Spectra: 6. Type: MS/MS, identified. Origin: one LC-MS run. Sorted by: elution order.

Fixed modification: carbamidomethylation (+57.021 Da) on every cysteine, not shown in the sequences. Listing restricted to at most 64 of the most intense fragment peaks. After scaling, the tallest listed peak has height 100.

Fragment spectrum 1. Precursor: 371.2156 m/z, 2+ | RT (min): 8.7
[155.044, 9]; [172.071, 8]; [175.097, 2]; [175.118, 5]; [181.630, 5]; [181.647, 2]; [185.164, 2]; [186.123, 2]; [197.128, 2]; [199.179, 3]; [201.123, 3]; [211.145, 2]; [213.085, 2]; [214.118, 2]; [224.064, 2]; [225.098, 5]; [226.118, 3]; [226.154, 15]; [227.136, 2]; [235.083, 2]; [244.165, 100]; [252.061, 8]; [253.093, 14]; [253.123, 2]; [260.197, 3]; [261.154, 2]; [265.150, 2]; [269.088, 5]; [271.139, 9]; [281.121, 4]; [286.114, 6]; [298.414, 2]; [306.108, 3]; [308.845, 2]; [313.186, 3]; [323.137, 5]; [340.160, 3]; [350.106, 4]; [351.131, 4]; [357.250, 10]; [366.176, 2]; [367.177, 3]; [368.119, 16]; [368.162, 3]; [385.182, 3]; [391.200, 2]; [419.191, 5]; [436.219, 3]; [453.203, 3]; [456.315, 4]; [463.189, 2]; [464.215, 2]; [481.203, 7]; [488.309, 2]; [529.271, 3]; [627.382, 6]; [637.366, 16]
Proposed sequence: NGNVIPK - 0.99
Backbone bonds with an ion: 5 of 6; Source protein: Alpha-mannosidase (AMS1, P22855); Protein's organism: Saccharomyces cerevisiae; Residues the ladder does not order: P6-K7
Identified fragments:
[155.044, 9] [b2-NH3]; [172.071, 8] [b2]; [175.097, 2] [n/a]; [175.118, 5] [n/a]; [181.630, 5] [n/a]; [181.647, 2] [n/a]; [185.164, 2] [n/a]; [186.123, 2] [internal-NV-CO]; [197.128, 2] [n/a]; [199.179, 3] [n/a]; [201.123, 3] [n/a]; [211.145, 2] [internal-IP]; [213.085, 2] [n/a]; [214.118, 2] [internal-NV]; [224.064, 2] [n/a]; [225.098, 5] [n/a]; [226.118, 3] [n/a]; [226.154, 15] [y2-H2O]; [227.136, 2] [y2-NH3]; [235.083, 2] [n/a]; [244.165, 100] [y2]; [252.061, 8] [n/a]; [253.093, 14] [n/a]; [253.123, 2] [n/a]; [260.197, 3] [n/a]; [261.154, 2] [n/a]; [265.150, 2] [n/a]; [269.088, 5] [b3-NH3]; [271.139, 9] [internal-GNV]; [281.121, 4] [n/a]; [286.114, 6] [b3]; [298.414, 2] [n/a]; [306.108, 3] [n/a]; [308.845, 2] [n/a]; [313.186, 3] [n/a]; [323.137, 5] [n/a]; [340.160, 3] [n/a]; [350.106, 4] [n/a]; [351.131, 4] [n/a]; [357.250, 10] [y3]; [366.176, 2] [n/a]; [367.177, 3] [n/a]; [368.119, 16] [n/a]; [368.162, 3] [n/a]; [385.182, 3] [b4]; [391.200, 2] [n/a]; [419.191, 5] [n/a]; [436.219, 3] [n/a]; [453.203, 3] [n/a]; [456.315, 4] [y4]; [463.189, 2] [n/a]; [464.215, 2] [n/a]; [481.203, 7] [n/a]; [488.309, 2] [n/a]; [529.271, 3] [n/a]; [627.382, 6] [y6]; [637.366, 16] [n/a]

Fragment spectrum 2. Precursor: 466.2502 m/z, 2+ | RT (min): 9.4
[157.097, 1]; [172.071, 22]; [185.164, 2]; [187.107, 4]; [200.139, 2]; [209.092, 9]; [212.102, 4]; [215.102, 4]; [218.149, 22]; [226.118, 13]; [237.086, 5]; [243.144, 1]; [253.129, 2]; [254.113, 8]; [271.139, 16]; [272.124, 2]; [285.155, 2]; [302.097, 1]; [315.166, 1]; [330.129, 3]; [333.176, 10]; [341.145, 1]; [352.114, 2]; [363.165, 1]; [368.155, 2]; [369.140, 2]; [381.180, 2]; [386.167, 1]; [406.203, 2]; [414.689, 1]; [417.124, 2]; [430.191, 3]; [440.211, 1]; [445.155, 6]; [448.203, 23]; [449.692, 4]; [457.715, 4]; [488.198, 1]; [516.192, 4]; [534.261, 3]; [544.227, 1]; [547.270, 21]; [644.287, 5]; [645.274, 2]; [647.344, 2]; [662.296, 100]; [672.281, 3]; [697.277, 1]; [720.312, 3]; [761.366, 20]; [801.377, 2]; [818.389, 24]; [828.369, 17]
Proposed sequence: IGNLQSGSR - 0.90
Backbone bonds with an ion: 3 of 8; Source protein: cAMP-dependent protein kinase type 2 (TPK2, P06245); Protein's organism: Saccharomyces cerevisiae; Residues the ladder does not order: I1-N3, S6-R9
Identified fragments:
[157.097, 1] [n/a]; [172.071, 22] [n/a]; [185.164, 2] [n/a]; [187.107, 4] [n/a]; [200.139, 2] [n/a]; [209.092, 9] [n/a]; [212.102, 4] [n/a]; [215.102, 4] [n/a]; [218.149, 22] [n/a]; [226.118, 13] [n/a]; [237.086, 5] [n/a]; [243.144, 1] [n/a]; [253.129, 2] [n/a]; [254.113, 8] [n/a]; [271.139, 16] [n/a]; [272.124, 2] [n/a]; [285.155, 2] [b3]; [302.097, 1] [n/a]; [315.166, 1] [y6-H2O^2]; [330.129, 3] [n/a]; [333.176, 10] [n/a]; [341.145, 1] [n/a]; [352.114, 2] [n/a]; [363.165, 1] [n/a]; [368.155, 2] [n/a]; [369.140, 2] [n/a]; [381.180, 2] [n/a]; [386.167, 1] [n/a]; [406.203, 2] [y4]; [414.689, 1] [n/a]; [417.124, 2] [n/a]; [430.191, 3] [n/a]; [440.211, 1] [n/a]; [445.155, 6] [n/a]; [448.203, 23] [n/a]; [449.692, 4] [n/a]; [457.715, 4] [n/a]; [488.198, 1] [n/a]; [516.192, 4] [n/a]; [534.261, 3] [y5]; [544.227, 1] [n/a]; [547.270, 21] [n/a]; [644.287, 5] [n/a]; [645.274, 2] [n/a]; [647.344, 2] [y6]; [662.296, 100] [n/a]; [672.281, 3] [n/a]; [697.277, 1] [n/a]; [720.312, 3] [n/a]; [761.366, 20] [n/a]; [801.377, 2] [y8-NH3]; [818.389, 24] [n/a]; [828.369, 17] [n/a]
Probable co-eluting peptide: NGVDVDDAK, 2+, precursor 466.72. Ions: 172.071 -> b2, 218.149 -> y2, 271.139 -> b3, 333.176 -> y3, 386.167 -> b4, 448.203 -> y4, 547.270 -> y5, 662.296 -> y6, 761.366 -> y7, 818.389 -> y8

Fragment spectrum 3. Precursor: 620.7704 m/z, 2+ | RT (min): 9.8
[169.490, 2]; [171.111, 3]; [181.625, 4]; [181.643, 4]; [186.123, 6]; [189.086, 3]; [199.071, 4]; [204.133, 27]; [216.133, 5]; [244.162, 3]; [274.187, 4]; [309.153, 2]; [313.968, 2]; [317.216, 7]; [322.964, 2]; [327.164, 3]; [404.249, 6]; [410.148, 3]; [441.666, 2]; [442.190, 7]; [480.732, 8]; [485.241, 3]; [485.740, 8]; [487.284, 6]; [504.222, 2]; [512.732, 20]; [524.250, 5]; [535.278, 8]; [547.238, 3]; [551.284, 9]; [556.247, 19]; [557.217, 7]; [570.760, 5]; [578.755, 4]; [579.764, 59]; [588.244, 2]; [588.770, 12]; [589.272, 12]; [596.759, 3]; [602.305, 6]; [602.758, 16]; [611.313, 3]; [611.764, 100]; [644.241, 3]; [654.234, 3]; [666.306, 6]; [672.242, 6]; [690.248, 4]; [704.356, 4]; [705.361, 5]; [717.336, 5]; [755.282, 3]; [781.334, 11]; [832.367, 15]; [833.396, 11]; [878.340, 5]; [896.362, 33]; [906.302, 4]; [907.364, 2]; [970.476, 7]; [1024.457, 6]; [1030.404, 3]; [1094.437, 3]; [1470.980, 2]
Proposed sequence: ESKDDDM(+15.99)SLGK - 0.99
Backbone bonds with an ion: 10 of 10; Source protein: V-type proton ATPase subunit c'' (VMA16, P23968); Protein's organism: Saccharomyces cerevisiae; Residues the ladder does not order: none
Identified fragments:
[169.490, 2] [n/a]; [171.111, 3] [internal-LG]; [181.625, 4] [n/a]; [181.643, 4] [n/a]; [186.123, 6] [y2-H2O]; [189.086, 3] [a2]; [199.071, 4] [b2-H2O]; [204.133, 27] [y2]; [216.133, 5] [internal-SK]; [244.162, 3] [n/a]; [274.187, 4] [n/a]; [309.153, 2] [n/a]; [313.968, 2] [n/a]; [317.216, 7] [y3]; [322.964, 2] [n/a]; [327.164, 3] [b3-H2O]; [404.249, 6] [y4]; [410.148, 3] [b7-H2O^2]; [441.666, 2] [n/a]; [442.190, 7] [b4-H2O]; [480.732, 8] [y9-CH4SO^2]; [485.241, 3] [n/a]; [485.740, 8] [n/a]; [487.284, 6] [y5-CH4SO]; [504.222, 2] [y9-NH3^2]; [512.732, 20] [y9^2]; [524.250, 5] [y10-CH4SO^2]; [535.278, 8] [n/a]; [547.238, 3] [y10-H2O^2]; [551.284, 9] [y5]; [556.247, 19] [y10^2]; [557.217, 7] [b5-H2O]; [570.760, 5] [n/a]; [578.755, 4] [n/a]; [579.764, 59] [n/a]; [588.244, 2] [n/a]; [588.770, 12] [precursor-CH4SO^2]; [589.272, 12] [precursor-CH4SO^2 13C]; [596.759, 3] [n/a]; [602.305, 6] [n/a]; [602.758, 16] [n/a]; [611.313, 3] [n/a]; [611.764, 100] [precursor-H2O^2]; [644.241, 3] [n/a]; [654.234, 3] [n/a]; [666.306, 6] [y6]; [672.242, 6] [b6-H2O]; [690.248, 4] [b6]; [704.356, 4] [n/a]; [705.361, 5] [n/a]; [717.336, 5] [y7-CH4SO]; [755.282, 3] [n/a]; [781.334, 11] [y7]; [832.367, 15] [y8-CH4SO]; [833.396, 11] [n/a]; [878.340, 5] [y8-H2O]; [896.362, 33] [y8]; [906.302, 4] [b8-H2O]; [907.364, 2] [n/a]; [970.476, 7] [n/a]; [1024.457, 6] [y9]; [1030.404, 3] [n/a]; [1094.437, 3] [b10]; [1470.980, 2] [n/a]

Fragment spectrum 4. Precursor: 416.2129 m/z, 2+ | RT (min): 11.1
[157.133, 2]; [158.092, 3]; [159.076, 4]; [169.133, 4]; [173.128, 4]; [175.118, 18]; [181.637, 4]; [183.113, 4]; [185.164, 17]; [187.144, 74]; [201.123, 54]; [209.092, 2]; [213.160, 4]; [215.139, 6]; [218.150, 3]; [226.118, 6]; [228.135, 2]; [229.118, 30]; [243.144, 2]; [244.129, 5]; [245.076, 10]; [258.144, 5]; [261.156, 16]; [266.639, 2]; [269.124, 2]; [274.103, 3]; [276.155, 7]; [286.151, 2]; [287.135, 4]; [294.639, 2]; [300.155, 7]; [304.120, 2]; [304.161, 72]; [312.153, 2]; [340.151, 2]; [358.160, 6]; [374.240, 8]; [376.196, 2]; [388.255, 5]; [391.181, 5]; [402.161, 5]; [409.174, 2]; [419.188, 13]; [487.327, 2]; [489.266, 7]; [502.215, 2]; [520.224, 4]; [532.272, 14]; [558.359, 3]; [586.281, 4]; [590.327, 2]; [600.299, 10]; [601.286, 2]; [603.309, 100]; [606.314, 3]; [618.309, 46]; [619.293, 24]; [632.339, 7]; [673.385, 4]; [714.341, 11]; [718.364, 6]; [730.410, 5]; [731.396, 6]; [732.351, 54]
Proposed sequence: VEALDER - 0.99
Backbone bonds with an ion: 6 of 6; Source protein: Adenylosuccinate lyase (ADE13, Q05911); Protein's organism: Saccharomyces cerevisiae; Residues the ladder does not order: none
Identified fragments:
[157.133, 2] [n/a]; [158.092, 3] [y1-NH3]; [159.076, 4] [n/a]; [169.133, 4] [n/a]; [173.128, 4] [n/a]; [175.118, 18] [y1]; [181.637, 4] [n/a]; [183.113, 4] [n/a]; [185.164, 17] [n/a]; [187.144, 74] [n/a]; [201.123, 54] [a2]; [209.092, 2] [n/a]; [213.160, 4] [n/a]; [215.139, 6] [n/a]; [218.150, 3] [n/a]; [226.118, 6] [n/a]; [228.135, 2] [n/a]; [229.118, 30] [b2]; [243.144, 2] [n/a]; [244.129, 5] [n/a]; [245.076, 10] [internal-DE]; [258.144, 5] [n/a]; [261.156, 16] [n/a]; [266.639, 2] [y4^2]; [269.124, 2] [n/a]; [274.103, 3] [n/a]; [276.155, 7] [n/a]; [286.151, 2] [y2-H2O]; [287.135, 4] [y2-NH3]; [294.639, 2] [n/a]; [300.155, 7] [b3]; [304.120, 2] [n/a]; [304.161, 72] [y2]; [312.153, 2] [n/a]; [340.151, 2] [internal-LDE-H2O]; [358.160, 6] [internal-LDE]; [374.240, 8] [n/a]; [376.196, 2] [n/a]; [388.255, 5] [n/a]; [391.181, 5] [n/a]; [402.161, 5] [y3-NH3]; [409.174, 2] [n/a]; [419.188, 13] [y3]; [487.327, 2] [n/a]; [489.266, 7] [n/a]; [502.215, 2] [n/a]; [520.224, 4] [n/a]; [532.272, 14] [y4]; [558.359, 3] [n/a]; [586.281, 4] [y5-NH3]; [590.327, 2] [n/a]; [600.299, 10] [n/a]; [601.286, 2] [n/a]; [603.309, 100] [y5]; [606.314, 3] [n/a]; [618.309, 46] [n/a]; [619.293, 24] [n/a]; [632.339, 7] [n/a]; [673.385, 4] [n/a]; [714.341, 11] [y6-H2O]; [718.364, 6] [n/a]; [730.410, 5] [n/a]; [731.396, 6] [n/a]; [732.351, 54] [y6]

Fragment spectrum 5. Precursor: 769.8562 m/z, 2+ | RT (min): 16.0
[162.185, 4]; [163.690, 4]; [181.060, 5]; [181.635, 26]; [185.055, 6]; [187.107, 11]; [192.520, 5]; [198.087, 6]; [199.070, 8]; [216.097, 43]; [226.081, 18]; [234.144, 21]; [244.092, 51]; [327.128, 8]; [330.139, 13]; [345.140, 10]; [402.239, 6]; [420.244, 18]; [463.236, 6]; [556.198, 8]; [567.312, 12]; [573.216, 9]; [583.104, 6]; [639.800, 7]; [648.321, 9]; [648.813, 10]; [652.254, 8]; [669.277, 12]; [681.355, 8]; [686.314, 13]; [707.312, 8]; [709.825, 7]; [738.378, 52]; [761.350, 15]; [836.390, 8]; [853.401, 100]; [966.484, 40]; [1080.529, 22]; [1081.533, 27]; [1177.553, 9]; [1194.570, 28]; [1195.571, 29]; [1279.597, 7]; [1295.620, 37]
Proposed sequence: NSQENLGNSDLGYK - 0.90
Backbone bonds with an ion: 4 of 13; Source protein: General alpha-glucoside permease (MAL11, P53048); Protein's organism: Saccharomyces cerevisiae; Residues the ladder does not order: N1-Q3, G7-K14
Identified fragments:
[162.185, 4] [n/a]; [163.690, 4] [n/a]; [181.060, 5] [n/a]; [181.635, 26] [n/a]; [185.055, 6] [b2-NH3]; [187.107, 11] [n/a]; [192.520, 5] [n/a]; [198.087, 6] [n/a]; [199.070, 8] [n/a]; [216.097, 43] [n/a]; [226.081, 18] [n/a]; [234.144, 21] [n/a]; [244.092, 51] [n/a]; [327.128, 8] [internal-SQE-H2O]; [330.139, 13] [b3]; [345.140, 10] [internal-SQE]; [402.239, 6] [n/a]; [420.244, 18] [n/a]; [463.236, 6] [n/a]; [556.198, 8] [b5-NH3]; [567.312, 12] [n/a]; [573.216, 9] [n/a]; [583.104, 6] [n/a]; [639.800, 7] [n/a]; [648.321, 9] [n/a]; [648.813, 10] [n/a]; [652.254, 8] [n/a]; [669.277, 12] [b6-NH3]; [681.355, 8] [n/a]; [686.314, 13] [b6]; [707.312, 8] [n/a]; [709.825, 7] [n/a]; [738.378, 52] [n/a]; [761.350, 15] [n/a]; [836.390, 8] [n/a]; [853.401, 100] [y8]; [966.484, 40] [y9]; [1080.529, 22] [y10]; [1081.533, 27] [y10 13C]; [1177.553, 9] [n/a]; [1194.570, 28] [n/a]; [1195.571, 29] [n/a]; [1279.597, 7] [n/a]; [1295.620, 37] [n/a]

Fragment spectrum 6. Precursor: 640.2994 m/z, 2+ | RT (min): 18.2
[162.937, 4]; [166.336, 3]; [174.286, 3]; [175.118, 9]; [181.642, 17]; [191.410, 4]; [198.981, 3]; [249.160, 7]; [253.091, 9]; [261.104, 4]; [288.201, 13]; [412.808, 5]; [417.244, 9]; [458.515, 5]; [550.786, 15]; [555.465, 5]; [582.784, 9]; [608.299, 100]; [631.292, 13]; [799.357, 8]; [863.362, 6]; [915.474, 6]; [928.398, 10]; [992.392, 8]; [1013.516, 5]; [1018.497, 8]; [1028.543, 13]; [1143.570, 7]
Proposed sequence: DRDTM(+15.99)IDELR - 0.90
Backbone bonds with an ion: 4 of 9; Source protein: Phospholipid-transporting ATPase DNF1 (DNF1, P32660); Protein's organism: Saccharomyces cerevisiae; Residues the ladder does not order: R2-D7
Identified fragments:
[162.937, 4] [n/a]; [166.336, 3] [n/a]; [174.286, 3] [n/a]; [175.118, 9] [y1]; [181.642, 17] [n/a]; [191.410, 4] [n/a]; [198.981, 3] [n/a]; [249.160, 7] [n/a]; [253.091, 9] [n/a]; [261.104, 4] [n/a]; [288.201, 13] [y2]; [412.808, 5] [n/a]; [417.244, 9] [y3]; [458.515, 5] [n/a]; [550.786, 15] [y9-CH4SO^2]; [555.465, 5] [n/a]; [582.784, 9] [y9^2]; [608.299, 100] [precursor-CH4SO^2]; [631.292, 13] [precursor-H2O^2]; [799.357, 8] [b7-CH4SO]; [863.362, 6] [n/a]; [915.474, 6] [n/a]; [928.398, 10] [b8-CH4SO]; [992.392, 8] [b8]; [1013.516, 5] [n/a]; [1018.497, 8] [n/a]; [1028.543, 13] [n/a]; [1143.570, 7] [n/a]

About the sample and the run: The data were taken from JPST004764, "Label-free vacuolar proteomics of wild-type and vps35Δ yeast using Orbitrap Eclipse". Source species: Saccharomyces cerevisiae. Protein cleavage by trypsin. MS2 spectra: HCD, acquired on Orbitrap Eclipse.